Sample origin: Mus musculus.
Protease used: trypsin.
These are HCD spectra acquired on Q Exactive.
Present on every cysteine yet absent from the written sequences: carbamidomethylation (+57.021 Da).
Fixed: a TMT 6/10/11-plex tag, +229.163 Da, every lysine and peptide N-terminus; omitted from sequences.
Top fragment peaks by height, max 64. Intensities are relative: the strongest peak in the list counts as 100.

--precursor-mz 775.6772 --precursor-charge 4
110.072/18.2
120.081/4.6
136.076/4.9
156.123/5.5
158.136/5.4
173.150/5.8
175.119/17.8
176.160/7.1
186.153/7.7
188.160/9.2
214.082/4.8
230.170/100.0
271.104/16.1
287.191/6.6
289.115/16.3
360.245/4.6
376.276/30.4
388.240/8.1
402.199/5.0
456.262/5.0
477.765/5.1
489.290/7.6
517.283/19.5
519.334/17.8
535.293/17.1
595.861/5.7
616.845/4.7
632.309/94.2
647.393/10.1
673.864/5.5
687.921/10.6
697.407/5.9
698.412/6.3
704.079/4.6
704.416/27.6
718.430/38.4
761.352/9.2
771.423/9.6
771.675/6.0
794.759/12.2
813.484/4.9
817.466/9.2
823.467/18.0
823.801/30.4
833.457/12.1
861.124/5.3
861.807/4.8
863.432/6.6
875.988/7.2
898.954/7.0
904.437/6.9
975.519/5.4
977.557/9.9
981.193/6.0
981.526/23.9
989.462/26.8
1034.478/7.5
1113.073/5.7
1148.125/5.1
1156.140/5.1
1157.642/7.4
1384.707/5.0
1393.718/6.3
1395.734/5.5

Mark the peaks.
  376.276 y1+ +K
  519.334 y2+ +E[+14.0157]
  647.393 y3+ +Q
  718.430 y4+ +A
  833.457 y5+ +D
  595.861 y6++ +K
  687.921 y8++ +AL
  704.416 y12+++
  823.467 y15+++ +ELD
  861.807 y16+++ +D
  287.191 b1+ +G
  388.240 b2+ +T
  517.283 b3+ +E
  632.309 b4+ +D
  761.352 b5+ +E
  989.462 b7+ +LD
  673.864 b8++ +K
  863.432 b11++ +YSE
  898.954 b12++ +A
  794.759 b15+++ +LKD
  861.124 b17+++ +AQ
  360.245 a2+
  489.290 a3+
  771.423 p-NH3++++
  136.076 imm. Y
  230.170 whole tag
  771.675 p-NH3++++ iso1
  823.801 y15+++ iso1

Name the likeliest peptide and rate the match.
  GTEDELDKYSEALKDAQE[+14.0157]K (0.90)